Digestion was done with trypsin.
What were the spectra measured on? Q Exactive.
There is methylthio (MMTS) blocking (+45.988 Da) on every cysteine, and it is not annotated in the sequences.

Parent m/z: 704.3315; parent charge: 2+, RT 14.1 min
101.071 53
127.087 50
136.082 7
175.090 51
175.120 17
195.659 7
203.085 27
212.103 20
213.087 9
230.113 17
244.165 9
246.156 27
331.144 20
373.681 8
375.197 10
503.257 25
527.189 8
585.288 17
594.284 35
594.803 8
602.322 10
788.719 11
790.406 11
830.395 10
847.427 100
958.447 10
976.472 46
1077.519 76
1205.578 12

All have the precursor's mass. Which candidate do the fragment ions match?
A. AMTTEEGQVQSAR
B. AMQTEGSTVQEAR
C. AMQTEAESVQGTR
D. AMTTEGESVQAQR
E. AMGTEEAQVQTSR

B, i.e. AMQTEGSTVQEAR. Matched b and y fragment ions: 4 for A, 12 for B, 7 for C, 3 for D and 3 for E.

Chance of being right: 99%
Matched peaks:
y1: 175.12
y2: 246.16
y3: 375.20
y4: 503.26
y5: 602.32
y7: 790.41
y8: 847.43
y9: 976.47
y10: 1077.52
y11: 1205.58
b2: 203.09
b3: 331.14
y8-NH3: 830.40
y11-H2O 2+: 594.28
a2: 175.09
internal QT-H2O: 212.10
internal QT: 230.11
imm Q: 101.07